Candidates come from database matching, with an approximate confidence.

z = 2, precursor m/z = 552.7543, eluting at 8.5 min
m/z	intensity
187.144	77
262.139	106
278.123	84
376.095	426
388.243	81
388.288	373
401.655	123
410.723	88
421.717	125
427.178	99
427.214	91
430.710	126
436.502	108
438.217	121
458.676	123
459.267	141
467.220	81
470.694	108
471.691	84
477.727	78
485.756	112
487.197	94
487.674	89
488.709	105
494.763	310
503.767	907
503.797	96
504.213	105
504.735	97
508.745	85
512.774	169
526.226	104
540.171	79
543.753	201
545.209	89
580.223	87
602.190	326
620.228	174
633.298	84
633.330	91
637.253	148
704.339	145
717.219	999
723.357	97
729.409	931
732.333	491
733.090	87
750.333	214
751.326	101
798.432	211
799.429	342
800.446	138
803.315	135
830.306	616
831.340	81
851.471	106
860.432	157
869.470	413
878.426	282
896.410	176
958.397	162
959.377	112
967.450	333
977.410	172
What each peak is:
ion	m/z
y3 +IKK	388.29
y6 +PED	729.41
y7 +S[Phospho]	896.41
y8 +A	967.45
b3 +HAS[Phospho]	376.10
b5 +PE	602.19
b6 +D	717.22
b7 +I	830.31
b8 +K	958.40
y7-H3PO4	798.43
y8-H3PO4	869.47
b3-H3PO4	278.12
b5-H3PO4	504.21
b7-H3PO4	732.33
b8-H3PO4	860.43
b8-H3PO4++	430.71
b8-H2O++	470.69
precursor-H3PO4++	503.77
precursor-H2O++	543.75
Proposed sequence: HAS[Phospho]PEDIKK [high, 99%]
PTMs: phosphorylation on S3 | Theoretical neutral mass: 1103.5012 Da | Matched intensity: 56% | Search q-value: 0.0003 | Protein: DnaJ homolog subfamily B member 6 (DNAJB6, O75190) | Protein positions: 13-21 | Taxon: Homo sapiens | Measured neutral mass: 1103.494 Da | Residues the ladder does not order: P4-E5

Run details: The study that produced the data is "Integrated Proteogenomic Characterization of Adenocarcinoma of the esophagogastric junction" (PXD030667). The sample material stems from Homo sapiens. Protein digestion was performed with trypsin. The instrument used was autoflex.